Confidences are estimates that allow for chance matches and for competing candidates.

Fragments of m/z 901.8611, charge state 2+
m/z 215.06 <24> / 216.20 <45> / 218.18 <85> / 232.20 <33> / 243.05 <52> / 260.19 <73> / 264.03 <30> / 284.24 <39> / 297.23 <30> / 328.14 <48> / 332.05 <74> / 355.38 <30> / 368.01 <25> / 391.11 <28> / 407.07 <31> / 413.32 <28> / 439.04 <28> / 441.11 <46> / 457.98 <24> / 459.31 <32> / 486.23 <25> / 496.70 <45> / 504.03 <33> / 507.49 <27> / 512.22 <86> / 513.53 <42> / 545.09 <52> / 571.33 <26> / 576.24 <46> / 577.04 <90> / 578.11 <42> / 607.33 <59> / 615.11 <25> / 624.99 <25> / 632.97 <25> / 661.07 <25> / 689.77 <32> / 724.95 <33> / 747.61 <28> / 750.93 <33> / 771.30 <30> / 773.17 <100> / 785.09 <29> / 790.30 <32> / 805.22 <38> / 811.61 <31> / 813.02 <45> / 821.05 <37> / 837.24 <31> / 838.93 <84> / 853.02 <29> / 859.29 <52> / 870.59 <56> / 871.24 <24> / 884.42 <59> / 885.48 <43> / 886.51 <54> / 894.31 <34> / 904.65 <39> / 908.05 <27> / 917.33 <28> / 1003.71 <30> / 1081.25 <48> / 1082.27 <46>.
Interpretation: VC[+57.0215]MNC[+57.0215]DYHFPM[+15.9949]NAK
Reliability: moderate
Not ruled out: -
Neutral mass: 1801.708 Da
Matched peaks:
m/z 215.06 <24> [none] / 216.20 <45> [none] / 218.18 <85> [y2] / 232.20 <33> [a2] / 243.05 <52> [none] / 260.19 <73> [b2] / 264.03 <30> [none] / 284.24 <39> [none] / 297.23 <30> [none] / 328.14 <48> [none] / 332.05 <74> [y3] / 355.38 <30> [none] / 368.01 <25> [none] / 391.11 <28> [b3] / 407.07 <31> [none] / 413.32 <28> [none] / 439.04 <28> [none] / 441.11 <46> [none] / 457.98 <24> [none] / 459.31 <32> [none] / 486.23 <25> [none] / 496.70 <45> [none] / 504.03 <33> [none] / 507.49 <27> [none] / 512.22 <86> [y8²⁺] / 513.53 <42> [none] / 545.09 <52> [none] / 571.33 <26> [none] / 576.24 <46> [y5] / 577.04 <90> [none] / 578.11 <42> [none] / 607.33 <59> [none] / 615.11 <25> [none] / 624.99 <25> [none] / 632.97 <25> [none] / 661.07 <25> [none] / 689.77 <32> [none] / 724.95 <33> [none] / 747.61 <28> [none] / 750.93 <33> [none] / 771.30 <30> [none] / 773.17 <100> [none] / 785.09 <29> [none] / 790.30 <32> [none] / 805.22 <38> [none] / 811.61 <31> [none] / 813.02 <45> [none] / 821.05 <37> [none] / 837.24 <31> [none] / 838.93 <84> [none] / 853.02 <29> [none] / 859.29 <52> [none] / 870.59 <56> [none] / 871.24 <24> [none] / 884.42 <59> [none] / 885.48 <43> [none] / 886.51 <54> [none] / 894.31 <34> [none] / 904.65 <39> [none] / 908.05 <27> [none] / 917.33 <28> [none] / 1003.71 <30> [none] / 1081.25 <48> [none] / 1082.27 <46> [none].

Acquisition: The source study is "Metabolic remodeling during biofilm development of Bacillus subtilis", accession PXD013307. The sample material stems from Bacillus subtilis subsp. subtilis NCIB 3610 = ATCC 6051 = DSM 10. Time-resolved study of metabolic remodeling during pellicle biofilm development in Bacillus subtilis, combining metabolomics, transcriptomics and proteomics. Biofilm cells were sampled at time points from 8 to 32 hours of growth; these runs are proteomic analyses of late biofilm time points. Recorded for this sample: strain: NCIB 3610; material: pellicle biofilm cells; time: 28 h. Proteins were subjected to digestion with trypsin. Frag. method: HCD. Fragments were measured at unit resolution, so match them within 0.5 m/z.